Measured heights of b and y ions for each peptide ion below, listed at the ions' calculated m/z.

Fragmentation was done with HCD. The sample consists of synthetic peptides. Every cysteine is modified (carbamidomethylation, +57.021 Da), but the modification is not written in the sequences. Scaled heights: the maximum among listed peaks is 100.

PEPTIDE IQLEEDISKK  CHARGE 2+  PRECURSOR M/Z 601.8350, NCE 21
147.11 2 y1
242.15 68 b2
355.23 13 b3
362.24 6 y3
475.32 3 y4
481.26 3 y8++
484.28 6 b4
545.29 29 y9++
590.35 3 y5
719.39 9 y6
728.35 6 b6
841.43 2 b7
848.44 26 y7
961.52 100 y8

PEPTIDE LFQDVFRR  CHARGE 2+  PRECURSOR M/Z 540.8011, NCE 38
175.12 100 y1
261.16 12 b2
289.18 29 y4++
389.22 3 b3
410.72 13 y6++
478.29 8 y3
484.26 33 y7++
504.25 8 b4
577.36 6 y4
692.38 12 y5
820.44 8 y6
906.48 7 b7

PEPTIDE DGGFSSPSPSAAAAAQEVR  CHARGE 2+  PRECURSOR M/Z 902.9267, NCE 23
175.12 7 y1
230.08 5 b3
274.19 5 y2
377.15 11 b4
403.23 7 y3
464.18 10 b5
531.29 11 y4
535.78 4 y11++
551.21 28 b6
602.33 14 y5
627.83 33 y13++
648.26 2 b7
671.34 25 y14++
673.36 14 y6
714.86 17 y15++
735.29 14 b8
744.40 15 y7
788.39 7 y16++
815.44 12 y8
816.90 4 y17++
845.41 2 y18++
886.47 6 y9
919.38 2 b10
973.51 1 y10
990.42 5 b11
1061.45 6 b12
1070.56 40 y11
1132.49 6 b13
1157.59 7 y12
1203.53 6 b14
1254.64 100 y13
1274.56 4 b15
1341.68 16 y14
1402.62 2 b16
1428.71 10 y15
1531.67 2 b17
1630.73 2 b18

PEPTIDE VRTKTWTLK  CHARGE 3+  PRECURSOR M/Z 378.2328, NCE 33
147.11 100 y1
243.16 5 b4++
256.18 34 b2
260.20 58 y2
293.69 30 b5++
324.69 2 y5++
357.22 17 b3
361.24 72 y3
386.73 13 b6++
437.25 8 b7++
439.26 2 y7++
485.32 88 b4
493.79 3 b8++
517.31 4 y8++
547.32 38 y4
586.37 14 b5
648.37 14 y5
772.45 7 b6
873.49 3 b7

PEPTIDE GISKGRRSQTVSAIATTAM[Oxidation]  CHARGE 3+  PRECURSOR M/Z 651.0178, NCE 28
166.05 77 y1
237.09 43 y2
338.14 11 y3
439.19 5 y4
510.22 2 y5
664.87 8 b13++
721.42 29 b14++
756.93 42 b15++
807.46 30 b16++
857.98 42 b17++
893.50 100 b18++

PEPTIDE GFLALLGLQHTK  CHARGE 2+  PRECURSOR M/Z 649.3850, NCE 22
147.11 6 y1
205.10 10 b2
248.16 12 y2
318.18 29 b3
385.22 13 y3
389.22 37 b4
455.28 3 y8++
490.80 19 y9++
502.30 45 b5
513.28 12 y4
547.34 25 y10++
615.39 37 b6
620.87 2 y11++
626.36 14 y5
672.41 10 b7
683.38 100 y6
785.49 7 b8
796.47 53 y7
909.55 30 y8
913.55 4 b9
980.59 19 y9
1050.61 8 b10
1093.67 3 y10
1151.66 5 b11

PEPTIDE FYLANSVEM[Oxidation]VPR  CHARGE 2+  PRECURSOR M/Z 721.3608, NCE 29
175.12 2 y1
272.17 31 y2
311.14 100 b2
371.24 7 y3
417.21 2 y7++
424.22 36 b3
474.23 4 y8++
495.26 8 b4
509.75 2 y9++
518.28 9 y4
566.29 6 y10++
609.30 2 b5
647.32 29 y5
647.83 2 y11++
696.34 2 b6
746.39 20 y6
833.42 27 y7
947.46 48 y8
1018.50 49 y9
1131.58 28 y10

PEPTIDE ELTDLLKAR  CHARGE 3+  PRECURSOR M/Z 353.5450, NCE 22
175.12 1 y1
187.63 2 y3++
244.17 3 y4++
246.16 3 y2
300.71 12 y5++
358.23 30 y6++
374.25 6 y3
408.75 100 y7++
465.29 4 y8++
487.34 6 y4
600.42 3 y5

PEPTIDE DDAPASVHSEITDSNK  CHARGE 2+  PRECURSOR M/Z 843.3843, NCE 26
348.19 12 y3
564.26 12 y5
608.79 6 y11++
692.84 100 y13++
728.36 76 y14++
785.87 12 y15++
793.35 6 b8
893.42 18 y8
1030.48 35 y9
1122.51 6 b11
1129.55 6 y10
1216.58 12 y11
1338.58 6 b13
1384.67 6 y13

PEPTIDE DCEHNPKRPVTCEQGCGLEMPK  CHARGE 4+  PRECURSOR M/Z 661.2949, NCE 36
147.11 36 y1
244.17 100 y2
276.06 10 b2
375.21 26 y3
405.11 3 b3
417.70 5 y7++
445.55 3 b11+++
498.89 5 b12+++
504.25 17 y4
510.24 3 y9++
519.23 3 b8++
541.90 10 b13+++
542.17 16 b4
584.59 5 b14+++
603.60 4 b15+++
617.33 9 y5
656.21 21 b5
667.82 10 b11++
674.35 37 y6
747.83 12 b12++
803.36 3 y14++
812.35 19 b13++
834.38 10 y7
876.38 4 b14++
891.41 23 y8
904.89 5 b15++
1013.42 4 b17++
1019.46 2 y9
1037.46 2 b8

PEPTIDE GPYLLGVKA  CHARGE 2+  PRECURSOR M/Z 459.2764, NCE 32
155.08 100 b2
218.15 84 y2
317.22 12 y3
318.14 68 b3
374.24 47 y4
414.75 1 b8++
430.77 16 y8++
431.23 15 b4
487.32 77 y5
544.31 8 b5
600.41 62 y6
601.33 2 b6
700.40 2 b7
763.47 74 y7

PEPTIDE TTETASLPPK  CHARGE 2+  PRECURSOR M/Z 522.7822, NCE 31
147.11 6 y1
203.10 32 b2
244.17 13 y2
332.15 3 b3
341.22 100 y3
454.30 5 y4
541.33 9 y5
591.26 14 b6
612.37 15 y6
704.35 2 b7
713.42 34 y7
842.46 52 y8
943.51 6 y9